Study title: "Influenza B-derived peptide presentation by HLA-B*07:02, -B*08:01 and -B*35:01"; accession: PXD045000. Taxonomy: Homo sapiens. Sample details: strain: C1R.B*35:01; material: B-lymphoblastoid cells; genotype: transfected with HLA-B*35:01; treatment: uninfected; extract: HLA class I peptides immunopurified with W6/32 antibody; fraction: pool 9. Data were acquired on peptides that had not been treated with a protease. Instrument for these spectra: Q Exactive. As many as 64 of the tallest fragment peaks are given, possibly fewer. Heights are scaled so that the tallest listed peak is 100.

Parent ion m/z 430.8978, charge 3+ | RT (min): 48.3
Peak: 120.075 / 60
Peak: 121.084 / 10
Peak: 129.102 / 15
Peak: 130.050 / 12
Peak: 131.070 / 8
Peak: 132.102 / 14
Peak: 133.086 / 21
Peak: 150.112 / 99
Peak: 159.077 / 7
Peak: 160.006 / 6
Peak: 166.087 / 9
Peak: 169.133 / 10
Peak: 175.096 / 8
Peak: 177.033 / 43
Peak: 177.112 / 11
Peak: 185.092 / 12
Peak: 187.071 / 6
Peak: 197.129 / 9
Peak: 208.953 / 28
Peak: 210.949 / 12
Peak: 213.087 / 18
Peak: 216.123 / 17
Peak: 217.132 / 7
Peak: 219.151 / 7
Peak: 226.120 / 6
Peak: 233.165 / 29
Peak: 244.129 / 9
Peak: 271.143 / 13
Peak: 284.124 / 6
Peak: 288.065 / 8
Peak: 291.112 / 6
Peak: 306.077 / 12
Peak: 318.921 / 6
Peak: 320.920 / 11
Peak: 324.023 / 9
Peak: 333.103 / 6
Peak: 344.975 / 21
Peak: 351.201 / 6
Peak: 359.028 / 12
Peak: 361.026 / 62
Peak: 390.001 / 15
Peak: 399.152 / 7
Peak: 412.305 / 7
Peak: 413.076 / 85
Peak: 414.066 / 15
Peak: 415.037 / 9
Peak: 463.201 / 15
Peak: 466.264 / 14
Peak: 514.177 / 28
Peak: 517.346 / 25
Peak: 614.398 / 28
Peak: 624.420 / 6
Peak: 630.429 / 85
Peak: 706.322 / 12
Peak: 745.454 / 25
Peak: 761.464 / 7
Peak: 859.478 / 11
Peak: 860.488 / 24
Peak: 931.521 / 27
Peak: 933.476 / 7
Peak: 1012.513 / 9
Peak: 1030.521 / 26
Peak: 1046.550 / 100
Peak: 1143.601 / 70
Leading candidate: FPDADDIRKTL (0.99)
Calculated mass: 1289.6616 Da
Precursor mass error: +7.7 ppm
Share of listed intensity explained: 33%
Bond coverage: 8 of 10
Protein: Serine/threonine-protein kinase Nek1 (NEK1, Q96PY6)
Observed mass: 1289.672 Da
Order taken from the database: R8-T10
Annotation: {"y1": 132.102, "a2": 217.132, "internal PDA": 284.124, "internal PDAD": 399.152, "y8++": 466.264, "internal PDADD": 514.177, "y4": 517.346, "y5": 630.429, "y6": 745.454, "y7": 860.488, "y8": 931.521, "y9": 1046.550, "y10": 1143.601}